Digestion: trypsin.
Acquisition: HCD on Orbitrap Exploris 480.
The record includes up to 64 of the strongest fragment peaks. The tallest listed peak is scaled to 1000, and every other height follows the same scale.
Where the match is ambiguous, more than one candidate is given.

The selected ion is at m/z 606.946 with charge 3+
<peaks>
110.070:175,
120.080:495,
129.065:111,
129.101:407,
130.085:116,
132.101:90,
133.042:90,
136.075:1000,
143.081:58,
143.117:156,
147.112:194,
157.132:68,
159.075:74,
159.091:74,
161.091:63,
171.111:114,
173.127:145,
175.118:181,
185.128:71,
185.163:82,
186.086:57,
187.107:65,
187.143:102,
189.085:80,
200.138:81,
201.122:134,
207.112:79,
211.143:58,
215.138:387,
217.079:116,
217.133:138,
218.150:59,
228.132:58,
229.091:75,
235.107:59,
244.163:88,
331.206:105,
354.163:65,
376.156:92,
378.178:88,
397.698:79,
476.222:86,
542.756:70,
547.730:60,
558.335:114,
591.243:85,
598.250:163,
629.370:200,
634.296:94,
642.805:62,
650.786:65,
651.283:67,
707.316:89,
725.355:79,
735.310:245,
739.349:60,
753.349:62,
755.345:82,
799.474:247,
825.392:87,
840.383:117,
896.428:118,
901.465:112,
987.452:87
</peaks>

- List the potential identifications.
  [Gln->pyro-Glu]-QADGSRHPFDSFIC[Carbamidomethyl]AK
Estimated confidence: high

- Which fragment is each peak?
  110.070 (imm(H)), 120.080 (imm(F)), 129.101 (y1-H2O), 130.085 (y1-NH3), 133.042 (imm(C(cam))), 147.112 (y1), 200.138 (y2-H2O), 201.122 (y2-NH3), 218.150 (y2), 378.178 (y3), 542.756 (y9^2+), 547.730 (b10^2+), 591.243 (b11^2+), 598.250 (b6), 707.316 (a7), 725.355 (y6), 735.310 (b7), 840.383 (y7), 987.452 (y8)

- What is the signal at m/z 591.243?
  m/z 591.243 corresponds to b11^2+, i.e. the first 11 residues (QADGSRHPFDS), charge 2+.

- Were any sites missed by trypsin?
  1 found, after R6.

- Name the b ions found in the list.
  b6, b7, b10 and b11.

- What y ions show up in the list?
  y1, y2, y3, y6, y7, y8 and y9.